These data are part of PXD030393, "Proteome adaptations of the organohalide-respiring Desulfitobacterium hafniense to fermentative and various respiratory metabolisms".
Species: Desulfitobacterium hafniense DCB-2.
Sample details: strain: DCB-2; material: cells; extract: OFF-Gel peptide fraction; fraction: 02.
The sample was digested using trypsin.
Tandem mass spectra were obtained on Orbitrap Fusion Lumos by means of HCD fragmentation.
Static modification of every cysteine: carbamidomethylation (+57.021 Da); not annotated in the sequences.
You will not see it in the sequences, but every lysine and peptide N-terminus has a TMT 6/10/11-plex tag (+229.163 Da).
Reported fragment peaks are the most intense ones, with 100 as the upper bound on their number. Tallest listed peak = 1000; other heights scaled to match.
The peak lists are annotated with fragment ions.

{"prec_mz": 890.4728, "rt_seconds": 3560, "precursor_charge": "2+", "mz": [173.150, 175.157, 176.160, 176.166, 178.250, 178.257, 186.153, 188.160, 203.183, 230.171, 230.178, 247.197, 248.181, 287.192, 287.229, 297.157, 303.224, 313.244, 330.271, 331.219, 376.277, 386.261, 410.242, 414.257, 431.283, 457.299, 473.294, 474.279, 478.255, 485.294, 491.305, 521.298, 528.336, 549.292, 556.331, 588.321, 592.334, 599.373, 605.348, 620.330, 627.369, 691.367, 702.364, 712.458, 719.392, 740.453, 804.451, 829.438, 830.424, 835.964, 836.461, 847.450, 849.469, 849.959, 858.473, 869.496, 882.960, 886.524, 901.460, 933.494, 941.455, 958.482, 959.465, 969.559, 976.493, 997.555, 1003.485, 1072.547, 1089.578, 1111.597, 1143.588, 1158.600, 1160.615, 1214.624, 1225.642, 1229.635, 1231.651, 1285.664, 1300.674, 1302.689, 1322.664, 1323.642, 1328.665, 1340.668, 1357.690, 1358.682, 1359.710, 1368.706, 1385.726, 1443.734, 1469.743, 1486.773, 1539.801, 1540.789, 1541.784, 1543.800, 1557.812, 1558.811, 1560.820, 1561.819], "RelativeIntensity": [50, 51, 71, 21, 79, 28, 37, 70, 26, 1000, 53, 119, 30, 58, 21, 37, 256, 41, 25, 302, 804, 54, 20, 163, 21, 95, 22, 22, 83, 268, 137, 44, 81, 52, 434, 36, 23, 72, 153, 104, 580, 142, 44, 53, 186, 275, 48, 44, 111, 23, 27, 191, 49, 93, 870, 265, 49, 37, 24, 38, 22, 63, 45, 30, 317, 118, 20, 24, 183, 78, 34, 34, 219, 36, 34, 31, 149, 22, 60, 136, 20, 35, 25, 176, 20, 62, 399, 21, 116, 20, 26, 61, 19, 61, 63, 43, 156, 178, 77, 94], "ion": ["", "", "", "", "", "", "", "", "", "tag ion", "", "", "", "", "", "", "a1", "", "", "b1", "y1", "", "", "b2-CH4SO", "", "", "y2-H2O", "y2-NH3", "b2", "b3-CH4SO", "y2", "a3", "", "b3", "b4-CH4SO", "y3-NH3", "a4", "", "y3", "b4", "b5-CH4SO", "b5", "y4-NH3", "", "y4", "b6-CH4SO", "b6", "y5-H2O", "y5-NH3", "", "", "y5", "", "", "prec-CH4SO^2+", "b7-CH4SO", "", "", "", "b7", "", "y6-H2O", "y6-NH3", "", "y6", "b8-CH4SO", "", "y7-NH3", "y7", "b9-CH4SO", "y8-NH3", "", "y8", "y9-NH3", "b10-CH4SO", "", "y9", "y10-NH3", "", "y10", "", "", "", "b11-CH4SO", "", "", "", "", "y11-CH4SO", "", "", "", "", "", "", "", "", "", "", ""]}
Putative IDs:
  TM(+15.99)AAAIEQNNDK, probability 0.99
Theoretical neutral mass: 1778.9238 Da
Error: +4.0 ppm
Explained intensity: 73%
Backbone bonds with an ion: 11 of 11
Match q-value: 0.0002
Source protein: Proline--tRNA ligase (proS, B8FR28)
Protein's organism: Desulfitobacterium hafniense
Neutral mass: 1778.931 Da
Stretches of unproven order: none